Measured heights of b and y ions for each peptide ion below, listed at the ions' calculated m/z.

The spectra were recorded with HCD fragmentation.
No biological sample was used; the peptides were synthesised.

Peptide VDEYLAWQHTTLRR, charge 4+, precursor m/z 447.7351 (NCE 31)
175.12	16	y1
215.10	14	b2
323.70	2	y5(2+)
344.15	3	b3
366.54	2	y8(3+)
390.22	6	y9(3+)
392.23	13	y6(2+)
427.91	2	y10(3+)
456.26	20	y7(2+)
545.35	1	y4
549.30	44	y8(2+)
584.82	100	y9(2+)
641.36	66	y10(2+)
646.40	3	y5
722.89	41	y11(2+)
783.46	2	y6

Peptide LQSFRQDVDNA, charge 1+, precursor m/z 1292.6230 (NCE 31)
242.15	3	b2
632.35	14	b5
760.41	4	b6
817.38	4	y7
875.44	38	b7
974.51	4	b8
1051.48	4	y9
1089.53	100	b9
1203.58	8	b10

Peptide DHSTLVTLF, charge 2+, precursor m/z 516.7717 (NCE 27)
166.09	100	y1
253.09	8	b2
279.17	59	y2
340.13	5	b3
377.69	9	b7(2+)
380.22	5	y3
441.17	12	b4
554.26	30	b5
653.33	59	b6
754.37	89	b7
867.46	26	b8

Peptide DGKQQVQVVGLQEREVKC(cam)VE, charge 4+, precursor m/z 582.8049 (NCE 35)
148.06	49	y1
173.06	5	b2
247.13	14	y2
279.14	18	b5(2+)
301.15	12	b3
328.67	24	b6(2+)
392.70	28	b7(2+)
407.16	29	y3
429.21	26	b4
442.24	13	b8(2+)
535.25	23	y4
557.27	89	b5
588.79	13	y9(2+)
591.32	7	y15(3+)
634.32	8	y5
641.35	7	b17(3+)
645.33	21	y10(2+)
656.34	51	b6
673.84	100	y11(2+)
705.37	16	b13(2+)
723.37	92	y12(2+)
772.91	59	y13(2+)
784.39	30	b7
836.94	15	y14(2+)
883.46	24	b8
919.47	11	y7
1048.51	8	y8
1176.57	11	y9
1346.67	8	y11

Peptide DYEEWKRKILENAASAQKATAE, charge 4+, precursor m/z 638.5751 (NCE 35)
148.06	100	y1
219.10	29	y2
279.10	29	b2
320.15	4	y3
324.17	3	y6(2+)
359.69	4	y7(2+)
391.18	2	y4
403.21	3	y8(2+)
408.14	11	b3
515.61	1	y15(3+)
519.28	26	y5
535.61	1	b12(3+)
537.18	8	b4
559.29	5	b13(3+)
568.28	5	b8(2+)
611.98	2	b15(3+)
624.82	5	b9(2+)
647.34	21	y6
681.36	6	b10(2+)
718.37	14	y7
744.72	2	b19(3+)
745.89	8	b11(2+)
758.40	3	y20(3+)
778.40	5	b20(3+)
802.91	19	b12(2+)
805.41	30	y8
838.43	42	b13(2+)
873.94	14	b14(2+)
876.44	4	y9
917.46	7	b15(2+)
952.98	5	b16(2+)
1017.01	10	b17(2+)

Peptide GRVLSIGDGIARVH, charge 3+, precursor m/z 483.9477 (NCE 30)
156.08	24	y1
214.13	3	b2
241.65	4	y4(2+)
255.15	4	y2
257.16	4	b5(2+)
298.19	10	y5(2+)
313.20	2	b3
326.70	42	y6(2+)
384.21	13	y7(2+)
399.73	8	b8(2+)
411.25	10	y3
412.72	20	y8(2+)
426.28	13	b4
428.24	3	b9(2+)
469.26	3	y9(2+)
482.28	100	y4
512.78	2	y10(2+)
513.31	76	b5
595.37	13	y5
598.35	20	b12(2+)
626.40	22	b6
647.88	13	b13(2+)
652.39	33	y6
767.42	18	y7
798.45	26	b8
824.44	39	y8
855.47	39	b9

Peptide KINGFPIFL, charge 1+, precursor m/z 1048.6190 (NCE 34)
132.10	3	y1
242.19	4	b2
279.17	30	y2
356.23	16	b3
413.25	5	b4
489.31	56	y4
560.32	100	b5
636.38	9	y5
657.37	10	b6
770.46	31	b7
917.52	18	b8

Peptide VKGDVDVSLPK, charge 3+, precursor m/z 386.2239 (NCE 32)
147.11	16	y1
200.61	4	b4(2+)
228.17	6	b2
244.17	100	y2
307.66	1	b6(2+)
357.25	8	y3
400.22	16	b4
444.28	28	y4
499.29	5	b5
543.35	7	y5
614.31	22	b6
658.38	4	y6

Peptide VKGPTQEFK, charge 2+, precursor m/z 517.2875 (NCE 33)
147.11	14	y1
228.17	9	b2
285.19	2	b3
294.18	11	y2
375.20	2	y6(2+)
403.71	1	y7(2+)
423.22	3	y3
467.75	30	y8(2+)
551.28	4	y4
652.33	3	y5
740.39	2	b7
749.38	13	y6
806.40	100	y7
887.46	4	b8
934.50	6	y8

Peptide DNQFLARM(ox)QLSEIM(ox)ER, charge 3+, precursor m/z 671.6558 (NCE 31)
175.12	12	y1
230.08	40	b2
358.14	42	b3
451.20	12	y3
505.20	12	b4
564.28	22	y4
618.29	6	b5
662.82	32	y10(2+)
689.33	10	b6
693.32	22	y5
698.34	66	y11(2+)
754.88	88	y12(2+)
780.36	76	y6
828.42	100	y13(2+)
892.45	24	y14(2+)
893.44	18	y7
1120.52	6	b9

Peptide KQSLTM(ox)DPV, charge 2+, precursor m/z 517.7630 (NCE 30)
215.14	100	y2
257.16	4	b2
330.17	14	y3
344.19	5	b3
353.18	4	b6(2+)
410.70	10	b7(2+)
457.28	8	b4
459.22	7	b8(2+)
477.20	4	y4
558.32	7	b5
578.25	3	y5
705.36	11	b6
820.39	82	b7

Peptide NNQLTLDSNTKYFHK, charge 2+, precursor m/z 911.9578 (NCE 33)
147.11	14	y1
229.09	46	b2
284.17	31	y2
357.15	100	b3
431.24	18	y3
470.24	19	b4
571.28	7	b5
594.30	26	y4
677.34	7	y11(2+)
722.40	11	y5
733.89	4	y12(2+)
823.45	10	y6
937.49	4	y7
1024.52	31	y8
1139.55	42	y9
1252.63	32	y10
1353.68	57	y11
1466.76	24	y12